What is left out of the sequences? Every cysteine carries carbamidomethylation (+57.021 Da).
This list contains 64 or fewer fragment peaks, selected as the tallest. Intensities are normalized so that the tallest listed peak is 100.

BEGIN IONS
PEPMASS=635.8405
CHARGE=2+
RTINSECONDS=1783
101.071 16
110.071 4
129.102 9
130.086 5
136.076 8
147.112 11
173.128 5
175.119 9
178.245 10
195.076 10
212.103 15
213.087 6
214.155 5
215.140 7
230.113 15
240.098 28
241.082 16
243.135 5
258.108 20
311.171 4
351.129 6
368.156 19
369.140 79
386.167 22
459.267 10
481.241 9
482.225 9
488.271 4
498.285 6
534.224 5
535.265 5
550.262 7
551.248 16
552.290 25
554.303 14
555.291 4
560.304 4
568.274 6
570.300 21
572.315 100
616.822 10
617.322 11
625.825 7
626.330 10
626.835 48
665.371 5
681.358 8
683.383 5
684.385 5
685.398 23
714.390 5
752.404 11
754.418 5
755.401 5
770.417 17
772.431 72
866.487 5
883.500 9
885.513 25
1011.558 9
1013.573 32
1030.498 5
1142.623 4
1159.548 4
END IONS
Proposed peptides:
1. QEQLSIP(ox)VNAR (low)
2. QEQISIP(ox)VNAR (low)
Explained peaks for the first candidate: 175.119 [y(1) +R] | 459.267 [y(4) +VNA] | 572.315 [y(5) +P(ox)] | 685.398 [y(6) +I] | 772.431 [y(7) +S] | 885.513 [y(8) +L] | 1013.573 [y(9) +Q] | 1142.623 [y(10) +E] | 258.108 [b(2) +QE] | 386.167 [b(3) +Q] | 555.291 [y(5)-NH3] | 754.418 [y(7)-H2O] | 755.401 [y(7)-NH3] | 498.285 [y(9)-H2O^2] | 240.098 [b(2)-H2O] | 241.082 [b(2)-NH3] | 368.156 [b(3)-H2O] | 369.140 [b(3)-NH3] | 481.241 [b(4)-H2O] | 482.225 [b(4)-NH3] | 568.274 [b(5)-H2O] | 681.358 [b(6)-H2O] | 101.071 [a(1)] | 230.113 [a(2)] | 626.835 [precursor-H2O^2]

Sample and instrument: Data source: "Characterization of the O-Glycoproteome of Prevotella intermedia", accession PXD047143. Sample origin: Prevotella intermedia ATCC 25611 = DSM 20706. Conditions of this sample: strain: ATCC 25611. Peptides were generated by digestion with trypsin. Measured on Orbitrap Fusion Lumos.